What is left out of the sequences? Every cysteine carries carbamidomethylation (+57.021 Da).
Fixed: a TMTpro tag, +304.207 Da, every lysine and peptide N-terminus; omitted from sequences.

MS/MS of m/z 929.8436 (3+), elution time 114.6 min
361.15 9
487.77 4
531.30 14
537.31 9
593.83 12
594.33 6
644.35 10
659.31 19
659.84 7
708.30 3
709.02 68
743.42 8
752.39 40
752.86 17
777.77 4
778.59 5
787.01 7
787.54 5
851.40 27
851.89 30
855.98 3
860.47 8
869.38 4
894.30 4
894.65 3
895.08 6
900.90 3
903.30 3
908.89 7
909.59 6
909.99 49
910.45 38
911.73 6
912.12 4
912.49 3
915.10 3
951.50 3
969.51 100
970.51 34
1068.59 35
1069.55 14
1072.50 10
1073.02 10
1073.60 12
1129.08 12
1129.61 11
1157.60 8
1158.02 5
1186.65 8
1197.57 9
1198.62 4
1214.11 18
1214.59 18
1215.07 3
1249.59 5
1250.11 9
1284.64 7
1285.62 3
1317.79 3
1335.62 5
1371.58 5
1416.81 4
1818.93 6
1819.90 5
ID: LADEGLAVLMVSSEVPEVLGLADR
Confidence in the match: 0.99
Elemental formula: C116[13C]7H208N28[15N]2O40S; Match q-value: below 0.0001; Protein's organism: Streptomyces formicae; Observed mass: 2786.509 Da; Order not fixed by the main ion series: L1-V8, P16-E17, D23-R24
Fragment assignments:
y3: 361.15
y5: 531.30
y6: 644.35
y7: 743.42
y9: 969.51
y10: 1068.59
y11: 1197.57
y12: 1284.64
y13: 1371.58
b8: 1073.60
b8++: 537.31
b9: 1186.65
b9++: 593.83
b10: 1317.79
b10++: 659.31
b11: 1416.81
b11++: 709.02
b12++: 752.39
b14++: 860.47
b15: 1818.93
b15++: 909.99
b18++: 1072.50
b19++: 1129.08
b20++: 1157.60
b21++: 1214.59
b22++: 1250.11
y9-H2O: 951.50
b13-H2O++: 787.01
b14-H2O++: 851.40
b15-H2O++: 900.90
y9 iso1: 970.51
y10 iso1: 1069.55
y11 iso1: 1198.62
y12 iso1: 1285.62
b15 iso1: 1819.90

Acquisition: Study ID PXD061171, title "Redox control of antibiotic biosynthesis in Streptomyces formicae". This sample is of Streptomyces formicae origin. Experimental condition: material: whole-cell biomass; medium: SFM agar; time: 5 days growth. Digestion: trypsin. Mass spectrometer Orbitrap Eclipse, fragmentation CID. Low-resolution MS/MS; allow 0.5 m/z on fragment masses.